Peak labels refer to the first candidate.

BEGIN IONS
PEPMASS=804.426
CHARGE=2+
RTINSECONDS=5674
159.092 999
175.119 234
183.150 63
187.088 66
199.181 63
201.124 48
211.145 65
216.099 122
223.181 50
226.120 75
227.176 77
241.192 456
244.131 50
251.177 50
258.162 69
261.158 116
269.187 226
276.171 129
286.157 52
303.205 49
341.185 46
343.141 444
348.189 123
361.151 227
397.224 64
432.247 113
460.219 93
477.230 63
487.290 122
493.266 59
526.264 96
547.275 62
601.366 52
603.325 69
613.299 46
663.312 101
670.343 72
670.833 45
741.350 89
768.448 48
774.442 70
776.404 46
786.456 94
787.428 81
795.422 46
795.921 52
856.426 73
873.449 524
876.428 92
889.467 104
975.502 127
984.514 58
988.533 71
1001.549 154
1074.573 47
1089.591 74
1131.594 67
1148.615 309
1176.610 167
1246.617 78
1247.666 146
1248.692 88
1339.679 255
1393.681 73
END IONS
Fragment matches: 303.205 y_3 +GVK, 547.275 y_5 +DE, 774.442 y_7 +KV, 889.467 y_8 +D, 988.533 y_9 +V, 1089.591 y_10 +T, 1339.679 y_12 +YS, 670.343 y_12^2, 269.187 b_2 +[+42.0106]-LI, 432.247 b_3 +Y, 1176.610 b_10, 251.177 b_2-18, 241.192 a_2, 795.422 prec-18^2, 795.921 prec-17^2
Shortlist:
1. [+42.0106]-LIYSTVDKVDEGVK	more likely than not, 80%

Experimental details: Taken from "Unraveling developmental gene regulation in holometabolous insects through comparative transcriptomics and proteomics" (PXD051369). The sample was prepared from Bombyx mori. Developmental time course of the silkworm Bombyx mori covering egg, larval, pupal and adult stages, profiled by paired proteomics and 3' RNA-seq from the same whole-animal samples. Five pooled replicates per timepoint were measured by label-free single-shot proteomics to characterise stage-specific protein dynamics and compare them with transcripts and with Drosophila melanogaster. Sample conditions: material: whole animal; time: pupa, day 3 post-pupation; stage: pupa. The digestion used trypsin. The mass spectrometer used was Orbitrap Exploris 480, with HCD as the fragmentation method.